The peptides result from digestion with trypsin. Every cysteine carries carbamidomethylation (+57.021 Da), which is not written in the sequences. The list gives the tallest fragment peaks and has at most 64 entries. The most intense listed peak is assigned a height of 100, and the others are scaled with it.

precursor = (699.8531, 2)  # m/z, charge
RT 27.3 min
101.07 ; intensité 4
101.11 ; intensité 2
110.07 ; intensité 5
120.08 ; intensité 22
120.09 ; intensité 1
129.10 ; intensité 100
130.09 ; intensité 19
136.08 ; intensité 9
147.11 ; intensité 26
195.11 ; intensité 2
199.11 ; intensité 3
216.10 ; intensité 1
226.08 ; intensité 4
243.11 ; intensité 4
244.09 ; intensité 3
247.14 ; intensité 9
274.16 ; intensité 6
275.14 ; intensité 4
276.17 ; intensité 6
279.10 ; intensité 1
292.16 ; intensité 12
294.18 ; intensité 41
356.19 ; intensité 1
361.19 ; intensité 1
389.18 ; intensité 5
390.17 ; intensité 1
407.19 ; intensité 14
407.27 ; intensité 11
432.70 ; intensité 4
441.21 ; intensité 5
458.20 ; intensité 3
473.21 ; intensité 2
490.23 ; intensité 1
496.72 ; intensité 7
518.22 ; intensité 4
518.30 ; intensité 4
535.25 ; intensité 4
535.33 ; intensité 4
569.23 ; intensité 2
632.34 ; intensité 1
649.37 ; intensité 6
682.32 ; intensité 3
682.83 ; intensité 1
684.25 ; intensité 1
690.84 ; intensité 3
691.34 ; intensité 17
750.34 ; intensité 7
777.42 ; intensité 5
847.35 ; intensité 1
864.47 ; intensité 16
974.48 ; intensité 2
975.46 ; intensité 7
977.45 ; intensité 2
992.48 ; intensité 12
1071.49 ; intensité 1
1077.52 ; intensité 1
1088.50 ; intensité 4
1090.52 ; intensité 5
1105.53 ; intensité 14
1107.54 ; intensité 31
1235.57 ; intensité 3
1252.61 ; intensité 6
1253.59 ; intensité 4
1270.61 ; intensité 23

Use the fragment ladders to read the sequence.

Given a precursor m/z of 699.8531 and a charge of 2+, the neutral mass equals 1397.692 Da.

y series, C-terminal end first, starting from the mass of water plus a proton (19.018):
y1 147.11: +128.09 = K
y2 294.18: +147.07 = F
y3 407.27: +113.09 = L/I
y4 535.33: +128.06 = Q
y5 649.37: +114.04 = N
y6 777.42: +128.05 = Q
y7 864.47: +87.05 = S
y9 1107.54: +243.07 = a mass that would fit D + Q, or E + N
y10 1270.61: +163.07 = Y
From the final y ion to the full peptide (MH+): 128.09 = K

b series read N-terminus first; origin at a proton (1.007):
b2 292.16: +291.15 = a mass that would fit K + Y
b3 407.19: +115.03 = D
b4 535.25: +128.06 = Q
b6 750.34: +215.09 = a mass that would fit N + T, or Q + S
b? 1105.53: +355.19 = residues not identified by this step
b? 1252.61: +147.08 = F
End of the b ladder to MH+ - H2O: 128.08 = K

With a calculated mass of 1397.694 Da, KYDQSQNQLFK is the matched peptide. Telling L from I takes more than these masses.

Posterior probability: 0.99
Ions assigned: 147.11: y1; 294.18: y2; 407.27: y3; 535.33: y4; 649.37: y5; 777.42: y6; 864.47: y7; 1107.54: y9; 1270.61: y10; 292.16: b2; 407.19: b3; 535.25: b4; 750.34: b6; 432.70: b7^2+; 496.72: b8^2+; 1105.53: b9; 1252.61: b10; 129.10: y1-H2O; 130.09: y1-NH3; 276.17: y2-H2O; 518.30: y4-NH3; 632.34: y5-NH3; 1090.52: y9-NH3; 1253.59: y10-NH3; 274.16: b2-H2O; 275.14: b2-NH3; 389.18: b3-H2O; 390.17: b3-NH3; 518.22: b4-NH3; 847.35: b7-NH3; 1088.50: b9-NH3; 1235.57: b10-NH3; 101.11: a1; 690.84: prec-H2O^2+; 691.34: prec-NH3^2+; 216.10: int. QS; 243.11: int. QN; 244.09: int. DQ; 279.10: int. YD; 356.19: int. NQL; 458.20: int. QSQN; 101.07: imm Q; 120.08: imm F; 136.08: imm Y